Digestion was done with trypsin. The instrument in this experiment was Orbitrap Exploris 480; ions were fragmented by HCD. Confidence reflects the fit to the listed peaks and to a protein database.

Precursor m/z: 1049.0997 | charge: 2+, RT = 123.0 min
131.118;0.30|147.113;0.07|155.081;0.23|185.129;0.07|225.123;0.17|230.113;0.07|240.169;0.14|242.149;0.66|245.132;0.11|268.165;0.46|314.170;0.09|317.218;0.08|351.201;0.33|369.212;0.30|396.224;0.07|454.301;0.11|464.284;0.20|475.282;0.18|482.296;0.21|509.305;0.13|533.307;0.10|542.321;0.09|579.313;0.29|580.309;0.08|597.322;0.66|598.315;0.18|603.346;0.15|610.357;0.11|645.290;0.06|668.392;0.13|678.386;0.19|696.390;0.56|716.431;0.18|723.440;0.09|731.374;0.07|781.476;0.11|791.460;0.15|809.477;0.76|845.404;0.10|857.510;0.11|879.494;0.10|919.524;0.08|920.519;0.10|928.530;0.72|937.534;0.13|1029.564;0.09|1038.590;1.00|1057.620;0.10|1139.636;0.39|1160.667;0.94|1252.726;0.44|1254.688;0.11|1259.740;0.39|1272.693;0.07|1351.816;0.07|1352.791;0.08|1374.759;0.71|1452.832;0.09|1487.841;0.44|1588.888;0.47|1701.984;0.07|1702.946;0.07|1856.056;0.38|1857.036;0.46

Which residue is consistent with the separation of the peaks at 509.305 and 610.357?
Taking the difference yields 101.052, in agreement with threonine (T), residue mass 101.048.

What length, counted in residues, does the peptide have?
Length: 20 residues.

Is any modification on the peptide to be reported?
No, none.

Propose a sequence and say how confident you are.
LQPGLTLDVIPAYLQGTGLK
Conf.: 0.99
Competing matches: none

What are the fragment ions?
147.113,y1
317.218,y3
475.282,y5
603.346,y6
716.431,y7
879.494,y8
1160.667,y11
1259.740,y12
1374.759,y13
1487.841,y14
1588.888,y15
1701.984,y16
1856.056,y18
928.530,y18^2
242.149,b2
396.224,b4
509.305,b5
610.357,b6
723.440,b7
937.534,b9
1029.564,y10-H2O
225.123,b2-NH3
919.524,b9-H2O
920.519,b9-NH3
155.081,PG internal
268.165,PGL internal
369.212,PGLT internal
482.296,PGLTL internal
597.322,PGLTLD internal
Probable second peptide in the scan: MLLDGDTVLTPPVAAVESLR [z=2] - b2 245.132, b6 645.290, b8 845.404, y10 1038.590, y11 1139.636, y12 1252.726, y14 1452.832